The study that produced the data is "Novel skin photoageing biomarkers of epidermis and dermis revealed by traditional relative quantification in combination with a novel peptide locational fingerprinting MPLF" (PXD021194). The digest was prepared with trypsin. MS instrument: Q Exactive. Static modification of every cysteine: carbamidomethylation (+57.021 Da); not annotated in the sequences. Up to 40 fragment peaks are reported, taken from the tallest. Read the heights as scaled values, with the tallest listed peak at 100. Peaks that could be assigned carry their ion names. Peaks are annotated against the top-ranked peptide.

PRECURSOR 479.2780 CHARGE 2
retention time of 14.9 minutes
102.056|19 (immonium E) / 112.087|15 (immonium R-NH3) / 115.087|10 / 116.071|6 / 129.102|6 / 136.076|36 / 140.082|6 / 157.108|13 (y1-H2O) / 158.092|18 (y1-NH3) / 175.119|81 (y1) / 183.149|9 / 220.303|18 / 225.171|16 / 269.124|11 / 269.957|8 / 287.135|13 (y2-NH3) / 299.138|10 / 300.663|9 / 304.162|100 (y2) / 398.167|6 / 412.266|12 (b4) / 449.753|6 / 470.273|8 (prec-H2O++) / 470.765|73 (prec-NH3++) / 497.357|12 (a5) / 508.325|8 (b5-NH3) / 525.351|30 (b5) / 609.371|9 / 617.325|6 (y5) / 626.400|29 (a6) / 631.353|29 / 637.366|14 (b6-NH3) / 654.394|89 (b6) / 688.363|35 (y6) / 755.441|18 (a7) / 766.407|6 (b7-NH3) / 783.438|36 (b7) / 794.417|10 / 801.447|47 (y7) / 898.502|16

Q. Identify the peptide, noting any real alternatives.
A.
  RLAALEER	firm, 99%

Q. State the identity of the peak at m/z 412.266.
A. The identity of the m/z 412.266 peak is b4: the first 4 residues (RLAA), charge 1+.

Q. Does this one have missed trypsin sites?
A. It contains 1, located after R1.

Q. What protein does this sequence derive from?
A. Olfactomedin-like protein 3 (OLFML3, Q9NRN5), residues 33 to 40.